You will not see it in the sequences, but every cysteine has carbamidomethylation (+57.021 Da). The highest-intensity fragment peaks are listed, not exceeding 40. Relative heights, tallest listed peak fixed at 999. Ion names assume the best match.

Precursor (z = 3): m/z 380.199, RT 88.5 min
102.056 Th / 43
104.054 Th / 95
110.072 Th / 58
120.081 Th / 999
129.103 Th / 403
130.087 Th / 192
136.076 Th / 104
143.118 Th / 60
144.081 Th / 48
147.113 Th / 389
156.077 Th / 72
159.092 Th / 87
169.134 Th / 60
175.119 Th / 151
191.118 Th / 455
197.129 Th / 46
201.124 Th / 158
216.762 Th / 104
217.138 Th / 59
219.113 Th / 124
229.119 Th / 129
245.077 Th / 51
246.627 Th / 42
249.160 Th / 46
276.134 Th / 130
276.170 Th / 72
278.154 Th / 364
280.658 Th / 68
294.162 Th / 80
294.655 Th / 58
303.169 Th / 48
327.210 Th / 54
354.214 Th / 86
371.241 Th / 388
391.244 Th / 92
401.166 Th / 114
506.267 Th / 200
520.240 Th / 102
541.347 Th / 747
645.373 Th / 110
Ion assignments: 147.113 y1 | 278.154 y2 | 391.244 y3 | 506.267 y4 | 276.170 b2 | 520.240 b4 | 129.103 y1-H2O | 130.087 y1-NH3 | 102.056 immonium E | 104.054 immonium M | 120.081 immonium F
Putative peptide: FKDELDIMK
Est. probability: 0.99
Modifications: none; Elemental formula: C51H83N11O16S; Theoretical neutral mass: 1137.5740 Da; Bond coverage: 6 of 8; From protein: Trafficking protein particle complex subunit 6B (TRAPPC6B, Q86SZ2); Neutral mass: 1137.575 Da; Order taken from the database: F1-K2, D3-E4

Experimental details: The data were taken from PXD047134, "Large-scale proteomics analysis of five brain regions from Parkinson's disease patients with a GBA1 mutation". Organism of origin: Homo sapiens. Non-targeted proteomics of post-mortem brain tissue from Parkinson's disease patients with a GBA1 mutation, idiopathic Parkinson's disease patients and matched controls. The study asks how protein levels and pathways differ between these groups across five brain regions. Conditions of this sample: material: brain tissue; clinical group: idiopathic Parkinson's disease. Proteins were subjected to digestion with trypsin. Fragmentation was carried out by HCD, with Q Exactive HF as the instrument.